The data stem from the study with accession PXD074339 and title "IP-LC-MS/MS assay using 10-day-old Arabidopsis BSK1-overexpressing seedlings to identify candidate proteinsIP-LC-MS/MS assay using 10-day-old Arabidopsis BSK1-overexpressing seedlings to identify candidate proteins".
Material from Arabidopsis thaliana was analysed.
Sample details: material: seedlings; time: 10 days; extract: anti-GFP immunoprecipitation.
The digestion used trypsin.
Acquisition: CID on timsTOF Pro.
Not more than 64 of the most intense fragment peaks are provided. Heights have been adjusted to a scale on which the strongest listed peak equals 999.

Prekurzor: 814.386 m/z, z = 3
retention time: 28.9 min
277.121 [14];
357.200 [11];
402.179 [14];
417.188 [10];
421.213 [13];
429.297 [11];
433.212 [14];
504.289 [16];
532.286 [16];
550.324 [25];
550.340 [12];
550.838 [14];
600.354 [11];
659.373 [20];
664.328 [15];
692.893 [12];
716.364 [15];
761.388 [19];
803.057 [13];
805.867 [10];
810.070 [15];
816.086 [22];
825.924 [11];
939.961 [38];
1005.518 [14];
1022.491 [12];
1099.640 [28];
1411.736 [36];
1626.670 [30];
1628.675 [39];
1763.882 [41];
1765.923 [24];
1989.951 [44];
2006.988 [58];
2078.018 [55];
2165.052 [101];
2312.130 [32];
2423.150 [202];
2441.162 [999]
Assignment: EFSAQDNKDLYAEEAAAQRER (good, 90%)
Modified residues: none | Elemental formula: C102H157N31O39 | Theoretical neutral mass: 2440.1255 Da | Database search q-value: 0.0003 | Protein's organism: Arabidopsis thaliana | Neutral mass: 2440.136 Da
Ions assigned:
m/z 277.121: b2
m/z 417.188: b4-H2O
m/z 659.373: y5
m/z 761.388: y13++
m/z 939.961: y16++
m/z 1763.882: y15
m/z 1989.951: y17-NH3
m/z 2006.988: y17
m/z 2078.018: y18
m/z 2165.052: y19
m/z 2312.130: y20
m/z 2441.162: prec